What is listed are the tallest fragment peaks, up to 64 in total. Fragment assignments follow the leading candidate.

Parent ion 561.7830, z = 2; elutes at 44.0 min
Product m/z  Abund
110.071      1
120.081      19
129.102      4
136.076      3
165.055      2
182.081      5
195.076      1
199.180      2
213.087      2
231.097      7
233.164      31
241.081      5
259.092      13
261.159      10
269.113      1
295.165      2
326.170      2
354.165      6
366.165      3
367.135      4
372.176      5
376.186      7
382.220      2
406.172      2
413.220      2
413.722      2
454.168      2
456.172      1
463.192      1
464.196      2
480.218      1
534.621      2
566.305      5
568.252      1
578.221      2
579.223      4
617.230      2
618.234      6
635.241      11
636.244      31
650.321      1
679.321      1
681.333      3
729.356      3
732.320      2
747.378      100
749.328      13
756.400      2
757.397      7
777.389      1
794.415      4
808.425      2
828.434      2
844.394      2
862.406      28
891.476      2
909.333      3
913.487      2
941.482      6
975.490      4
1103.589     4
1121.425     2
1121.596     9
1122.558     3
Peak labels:
| m/z | ion |
|---|---|
| 182.081 | y1 +Y |
| 269.113 | y2 +S |
| 366.165 | y3 +P |
| 650.321 | y5 +RQ |
| 747.378 | y6 +P |
| 862.406 | y7 +D |
| 975.490 | y8 +L |
| 261.159 | b2 +FL |
| 376.186 | b3 +D |
| 757.397 | b6 +PRQ |
| 941.482 | b8 +PS |
| 844.394 | y7-H2O |
| 233.164 | a2 |
| 913.487 | a8 |
| 1122.558 | parent |
| 213.087 | int. DP |
| 326.170 | int. LDP |
| 382.220 | int. PRQ |
| 566.305 | int. PRQPS |
| 120.081 | immonium F |
| 136.076 | immonium Y |
Call: FLDPRQPSY
How sure: 99%
Other candidates: none
Formula: C52H75N13O15 | Precursor error: +0.8 ppm | Cleavages seen: 7 of 8 | Taxon: Homo sapiens | Measured neutral mass: 1121.551 Da | Order taken from the database: R5-Q6
Apparently also in the isolation window: EELLGDGHSY (2+, m/z 560.25): b2 259.092, b3 372.176, y3 406.172, y4 463.192, y5 578.221, y6 635.241

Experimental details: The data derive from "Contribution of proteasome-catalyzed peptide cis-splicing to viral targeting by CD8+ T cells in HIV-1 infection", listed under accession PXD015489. Sample source (organism): Homo sapiens. Conditions of this sample: strain: C8166; material: T cell line cells; treatment: uninfected; extract: HLA class I-bound peptides (W6/32 immunoprecipitation). The peptides went into the measurement without being digested by a protease. What were the spectra measured on? Orbitrap Fusion Lumos.